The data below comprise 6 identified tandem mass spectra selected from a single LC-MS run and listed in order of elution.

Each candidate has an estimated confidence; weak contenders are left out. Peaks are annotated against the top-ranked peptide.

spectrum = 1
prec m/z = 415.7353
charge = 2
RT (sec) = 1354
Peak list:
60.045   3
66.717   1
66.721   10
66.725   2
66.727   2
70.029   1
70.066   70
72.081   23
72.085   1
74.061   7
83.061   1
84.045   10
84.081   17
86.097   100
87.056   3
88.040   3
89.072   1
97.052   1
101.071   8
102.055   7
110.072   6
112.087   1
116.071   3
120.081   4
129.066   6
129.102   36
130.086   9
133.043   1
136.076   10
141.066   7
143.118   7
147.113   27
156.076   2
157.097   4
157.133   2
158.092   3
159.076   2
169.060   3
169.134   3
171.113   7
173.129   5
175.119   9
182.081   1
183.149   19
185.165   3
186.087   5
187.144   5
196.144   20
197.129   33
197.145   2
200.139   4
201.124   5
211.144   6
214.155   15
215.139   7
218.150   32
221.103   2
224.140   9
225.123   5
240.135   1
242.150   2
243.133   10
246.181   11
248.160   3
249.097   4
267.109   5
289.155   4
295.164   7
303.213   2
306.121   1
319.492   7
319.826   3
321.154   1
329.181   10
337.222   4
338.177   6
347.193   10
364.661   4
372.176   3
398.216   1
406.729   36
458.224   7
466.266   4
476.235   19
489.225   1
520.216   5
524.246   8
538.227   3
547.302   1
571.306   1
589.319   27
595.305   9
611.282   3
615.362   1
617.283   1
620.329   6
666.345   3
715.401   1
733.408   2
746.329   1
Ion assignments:
y1 147.113
y2 218.150
y3 347.193
y4 476.235
y5 589.319
y5++ 295.164
b2 242.150
y1-H2O 129.102
y1-NH3 130.086
y2-H2O 200.139
y2-NH3 201.124
y3-H2O 329.181
y4-H2O 458.224
y5-H2O 571.306
b2-H2O 224.140
b2-NH3 225.123
b3-H2O 337.222
b4-H2O 466.266
b5-H2O 595.305
b6-H2O 666.345
a1 101.071
a2 214.155
parent-H2O++ 406.729
int(LE-CO) 215.139
int(LE) 243.133
int(LEE) 372.176
immonium E-H2O 84.045
immonium K-NH3 84.081
immonium L/I 86.097
immonium E 102.055
Leading candidate: QILEEAK - near certain

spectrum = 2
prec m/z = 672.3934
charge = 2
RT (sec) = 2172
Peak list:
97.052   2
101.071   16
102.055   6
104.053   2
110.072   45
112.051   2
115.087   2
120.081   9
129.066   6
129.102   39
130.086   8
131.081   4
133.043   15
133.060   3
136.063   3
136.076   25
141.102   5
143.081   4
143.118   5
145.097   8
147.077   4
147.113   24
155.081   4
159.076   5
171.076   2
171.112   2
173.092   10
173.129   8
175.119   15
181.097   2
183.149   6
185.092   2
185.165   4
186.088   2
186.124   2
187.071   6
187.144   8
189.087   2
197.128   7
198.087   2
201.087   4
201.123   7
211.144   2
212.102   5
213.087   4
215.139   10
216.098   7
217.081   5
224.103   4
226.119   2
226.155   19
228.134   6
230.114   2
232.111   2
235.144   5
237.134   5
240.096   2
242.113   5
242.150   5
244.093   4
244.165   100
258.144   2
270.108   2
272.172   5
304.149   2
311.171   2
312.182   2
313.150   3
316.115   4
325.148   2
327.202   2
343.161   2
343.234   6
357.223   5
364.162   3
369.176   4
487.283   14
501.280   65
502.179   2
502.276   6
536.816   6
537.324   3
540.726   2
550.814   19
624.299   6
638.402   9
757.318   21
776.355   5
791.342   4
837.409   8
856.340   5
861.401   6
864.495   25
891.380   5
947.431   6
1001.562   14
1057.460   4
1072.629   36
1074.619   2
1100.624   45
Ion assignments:
y1 147.113
y2 244.165
y3 343.234
b2 201.123
b3 357.223
b6 638.402
b8 864.495
b9 1001.562
b9++ 501.280
b10 1100.624
b10++ 550.814
y1-H2O 129.102
y1-NH3 130.086
y2-H2O 226.155
a2 173.129
a10 1072.629
int(LP-CO) 183.149
int(VP) 197.128
int(LP) 211.144
int(HV) 237.134
int(PEH) 364.162
immonium E 102.055
immonium H 110.072
Leading candidate: SLRPALPEHVPK - near certain

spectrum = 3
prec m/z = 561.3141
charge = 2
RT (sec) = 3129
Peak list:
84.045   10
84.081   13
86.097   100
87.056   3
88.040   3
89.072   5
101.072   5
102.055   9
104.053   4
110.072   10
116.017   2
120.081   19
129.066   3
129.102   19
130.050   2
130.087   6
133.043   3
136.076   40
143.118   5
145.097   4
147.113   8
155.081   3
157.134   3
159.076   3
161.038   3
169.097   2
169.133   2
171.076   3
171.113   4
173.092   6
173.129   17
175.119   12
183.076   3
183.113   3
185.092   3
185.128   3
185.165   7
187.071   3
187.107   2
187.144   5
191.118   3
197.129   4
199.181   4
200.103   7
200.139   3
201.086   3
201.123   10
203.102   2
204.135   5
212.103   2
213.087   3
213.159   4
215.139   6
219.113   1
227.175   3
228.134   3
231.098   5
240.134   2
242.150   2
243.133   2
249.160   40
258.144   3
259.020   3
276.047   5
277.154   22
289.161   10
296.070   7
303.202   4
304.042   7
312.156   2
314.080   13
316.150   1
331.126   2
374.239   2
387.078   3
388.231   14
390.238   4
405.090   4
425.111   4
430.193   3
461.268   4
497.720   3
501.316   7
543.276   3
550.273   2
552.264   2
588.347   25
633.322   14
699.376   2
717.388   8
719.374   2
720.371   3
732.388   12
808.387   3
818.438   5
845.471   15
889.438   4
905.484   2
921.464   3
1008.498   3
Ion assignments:
y1 147.113
y2 204.135
y3 303.202
y4 374.239
y5 461.268
y7 633.322
y8 732.388
y9 845.471
b2 277.154
b3 390.238
y1-H2O 129.102
y1-NH3 130.087
y2-NH3 187.107
a2 249.160
int(AVG) 228.134
int(SAV-H2O) 240.134
int(SAV) 258.144
int(GDSA) 331.126
immonium K-NH3 84.081
immonium L/I 86.097
immonium D 88.040
immonium Y 136.076
Leading candidate: YIIVGDSAVGK - near certain

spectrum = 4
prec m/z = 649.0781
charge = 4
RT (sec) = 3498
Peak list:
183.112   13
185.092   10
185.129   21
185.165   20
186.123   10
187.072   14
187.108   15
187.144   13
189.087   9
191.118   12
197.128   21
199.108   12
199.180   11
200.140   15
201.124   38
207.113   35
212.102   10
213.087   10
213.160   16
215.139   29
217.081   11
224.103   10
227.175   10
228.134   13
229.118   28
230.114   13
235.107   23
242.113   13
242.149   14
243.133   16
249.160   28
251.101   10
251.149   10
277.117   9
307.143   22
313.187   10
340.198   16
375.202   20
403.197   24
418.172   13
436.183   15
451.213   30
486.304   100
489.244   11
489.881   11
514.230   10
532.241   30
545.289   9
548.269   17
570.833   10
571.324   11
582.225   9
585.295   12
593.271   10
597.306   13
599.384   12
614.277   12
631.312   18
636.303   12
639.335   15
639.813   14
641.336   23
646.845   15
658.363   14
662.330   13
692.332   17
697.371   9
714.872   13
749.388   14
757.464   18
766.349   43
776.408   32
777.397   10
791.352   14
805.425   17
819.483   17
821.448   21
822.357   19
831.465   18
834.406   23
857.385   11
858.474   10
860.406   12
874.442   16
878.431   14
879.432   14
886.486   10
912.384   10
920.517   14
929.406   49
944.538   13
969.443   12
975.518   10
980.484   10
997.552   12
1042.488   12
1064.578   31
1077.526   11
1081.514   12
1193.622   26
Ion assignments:
y4 486.304
y5 599.384
y7 819.483
y8 920.517
y10 1064.578
y11 1193.622
y11++ 597.306
y12++ 646.845
y13++ 697.371
y15++ 776.408
b2 185.129
b3 242.149
b8 766.349
b9 929.406
b10 1042.488
b9-NH3 912.384
b11-H2O 1081.514
b14-NH3++ 692.332
int(LGG) 228.134
int(PNK) 340.198
Leading candidate: ALGGHTNDYLGTTVEGSTGYIPNKK - near certain

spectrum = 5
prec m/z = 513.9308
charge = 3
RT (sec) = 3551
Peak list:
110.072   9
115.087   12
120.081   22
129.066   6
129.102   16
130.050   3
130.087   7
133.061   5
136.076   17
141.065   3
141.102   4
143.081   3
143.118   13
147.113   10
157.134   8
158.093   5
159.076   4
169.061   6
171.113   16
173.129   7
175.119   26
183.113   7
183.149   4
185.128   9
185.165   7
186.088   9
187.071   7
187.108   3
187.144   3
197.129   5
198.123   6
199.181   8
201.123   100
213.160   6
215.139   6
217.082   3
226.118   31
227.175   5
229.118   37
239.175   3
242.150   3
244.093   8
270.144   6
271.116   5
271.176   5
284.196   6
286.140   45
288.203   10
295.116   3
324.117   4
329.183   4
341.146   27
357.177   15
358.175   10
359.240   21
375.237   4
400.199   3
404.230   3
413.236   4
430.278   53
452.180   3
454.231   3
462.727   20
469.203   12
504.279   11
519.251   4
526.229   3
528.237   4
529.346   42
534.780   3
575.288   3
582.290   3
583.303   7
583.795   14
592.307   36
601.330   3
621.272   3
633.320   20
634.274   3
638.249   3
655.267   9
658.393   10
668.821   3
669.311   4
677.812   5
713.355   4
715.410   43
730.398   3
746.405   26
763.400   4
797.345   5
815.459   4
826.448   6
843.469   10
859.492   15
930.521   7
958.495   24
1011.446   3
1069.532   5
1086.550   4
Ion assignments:
y1 175.119
y2 288.203
y3 359.240
y4 430.278
y5 529.346
y6 658.393
y7 715.410
y8 843.469
y9 958.495
y10 1086.550
y11++ 592.307
b2 229.118
b3 286.140
b4 357.177
b5 454.231
b6 582.290
b10 1011.446
y1-NH3 158.093
y2-NH3 271.176
y8-NH3 826.448
y8-H2O++ 413.236
y10-NH3 1069.532
y10-H2O++ 534.780
y11-H2O++ 583.303
y11-NH3++ 583.795
a2 201.123
a4 329.183
int(AA-CO) 115.087
int(GA) 129.066
int(AA) 143.081
int(LG-CO) 143.118
int(AL-CO) 157.134
int(GE-CO) 159.076
int(GE-H2O) 169.061
int(LG) 171.113
int(AL) 185.128
int(QG) 186.088
int(GE) 187.071
int(PQ-CO) 198.123
int(PQ) 226.118
int(LGA) 242.150
int(QD) 244.093
int(PQD) 341.146
int(PQDQ) 469.203
int(PQDQG) 526.229
int(PQDQGE) 655.267
Leading candidate: DLGAPQDQGEVAALR - near certain

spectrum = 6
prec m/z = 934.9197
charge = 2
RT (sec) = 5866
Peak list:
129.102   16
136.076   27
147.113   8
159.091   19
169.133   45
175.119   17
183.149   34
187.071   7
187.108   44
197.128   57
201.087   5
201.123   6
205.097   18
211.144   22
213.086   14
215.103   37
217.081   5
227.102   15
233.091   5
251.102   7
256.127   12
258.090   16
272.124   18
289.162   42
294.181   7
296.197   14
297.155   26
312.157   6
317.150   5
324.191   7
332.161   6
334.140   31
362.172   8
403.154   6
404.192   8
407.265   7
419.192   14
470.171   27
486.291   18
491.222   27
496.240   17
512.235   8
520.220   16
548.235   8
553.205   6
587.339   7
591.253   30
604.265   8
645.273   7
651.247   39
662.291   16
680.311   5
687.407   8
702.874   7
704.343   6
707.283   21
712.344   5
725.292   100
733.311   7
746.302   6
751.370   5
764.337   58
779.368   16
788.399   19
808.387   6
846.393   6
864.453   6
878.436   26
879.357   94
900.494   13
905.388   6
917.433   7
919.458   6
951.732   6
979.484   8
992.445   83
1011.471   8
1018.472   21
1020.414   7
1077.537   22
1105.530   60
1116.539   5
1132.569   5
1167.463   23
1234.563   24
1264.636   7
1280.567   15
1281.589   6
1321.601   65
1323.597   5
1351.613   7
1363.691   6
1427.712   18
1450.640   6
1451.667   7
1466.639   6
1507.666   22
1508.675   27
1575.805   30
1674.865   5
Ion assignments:
y1 175.119
y2 289.162
y3 404.192
y4 491.222
y5 651.247
y6 764.337
y7 879.357
y8 992.445
y9 1105.530
y10 1234.563
y11 1321.601
y12 1450.640
y13 1507.666
b2 215.103
b3 362.172
b4 419.192
b5 548.235
b7-H2O 746.302
a2 187.108
int(FGE) 334.140
y13 13C 1508.675
Leading candidate: DVFGESELLDLC[+57.0215]SDNR - near certain

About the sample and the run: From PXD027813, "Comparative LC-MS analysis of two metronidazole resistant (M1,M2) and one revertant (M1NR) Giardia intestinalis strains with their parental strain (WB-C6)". The material is from Giardia lamblia ATCC 50803. The sample: material: trophozoite cells; medium: TYI-S-33; strain: WB-C6; genotype: parental, metronidazole sensitive. The digesting enzyme was trypsin. Data were collected with HCD fragmentation on Q Exactive Plus.